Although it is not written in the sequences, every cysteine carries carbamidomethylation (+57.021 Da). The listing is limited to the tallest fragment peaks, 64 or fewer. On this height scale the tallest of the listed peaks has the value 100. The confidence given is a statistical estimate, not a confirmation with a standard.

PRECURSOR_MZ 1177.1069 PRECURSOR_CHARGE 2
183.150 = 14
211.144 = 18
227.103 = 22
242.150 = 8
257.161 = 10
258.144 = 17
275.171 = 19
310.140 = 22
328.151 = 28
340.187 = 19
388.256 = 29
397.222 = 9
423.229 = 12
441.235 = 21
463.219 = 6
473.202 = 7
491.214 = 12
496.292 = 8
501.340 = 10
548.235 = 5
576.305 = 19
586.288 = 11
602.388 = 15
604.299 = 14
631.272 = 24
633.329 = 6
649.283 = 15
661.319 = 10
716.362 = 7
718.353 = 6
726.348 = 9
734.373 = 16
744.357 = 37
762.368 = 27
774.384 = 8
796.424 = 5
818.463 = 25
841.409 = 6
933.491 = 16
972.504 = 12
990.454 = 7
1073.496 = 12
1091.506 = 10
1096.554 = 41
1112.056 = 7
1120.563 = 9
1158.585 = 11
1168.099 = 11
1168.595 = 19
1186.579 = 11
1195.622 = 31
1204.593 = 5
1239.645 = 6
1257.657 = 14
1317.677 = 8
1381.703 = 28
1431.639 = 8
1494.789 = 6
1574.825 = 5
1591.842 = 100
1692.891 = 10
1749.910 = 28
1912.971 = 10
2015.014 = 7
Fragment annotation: 1591.842 [y13] | 1096.554 [y9] | 744.357 [b7-18] | 1195.622 [y10] | 388.256 [y3] | 328.151 [int. PET] | 1381.703 [y11] | 1749.910 [y15] | 762.368 [b7] | 818.463 [y7] | 310.140 [int. PET-18] | 227.103 [int. PE] | 441.235 [b4] | 340.187 [b3] | 576.305 [a5] | 1168.595 [parent-17^2] | 275.171 [y2] | 211.144 [b2] | 258.144 [y2-17] | 933.491 [y8] | 734.373 [a7] | 602.388 [y5] | 649.283 [int. PETYGT] | 1257.657 [b11] | 604.299 [b5] | 183.150 [a2] | 972.504 [b9] | 423.229 [b4-18] | 491.214 [int. PETY] | 1158.585 [b10] | 586.288 [b5-18] | 1168.099 [parent-18^2] | 1692.891 [y14] | 1912.971 [y16] | 661.319 [b6] | 501.340 [y4] | 257.161 [y2-18] | 397.222 [int. PLW] | 1120.563 [y19^2] | 774.384 [int. PLWVYD] | 496.292 [int. PLWV] | 242.150 [int. IQ] | 1112.056 [y19-17^2] | 633.329 [a6] | 841.409 [b8-18] | 1239.645 [b11-18] | 1494.789 [y12] | 548.235 [int. PETYG] | 1574.825 [y13-17] | 796.424 [y13^2]
Sequence: LPETYGTPLWVYDSETIIQK - 0.99
PTMs: none | Formula: C110H165N23O34 | Monoisotopic mass: 2352.1889 Da | Error: +4.4 ppm | Intensity explained: 87% | Backbone bonds with an ion: 17 of 19 | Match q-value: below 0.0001 | Source protein: Diaminopimelate decarboxylase (lysA, A0A6L9JTP0) | Organism: Photorhabdus laumondii | Residues whose order the peaks leave open: S14-E15, Q19-K20

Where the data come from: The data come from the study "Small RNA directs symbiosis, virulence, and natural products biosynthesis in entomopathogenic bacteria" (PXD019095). Biological source: Photorhabdus laumondii. Digest: trypsin. Recorded on Q Exactive.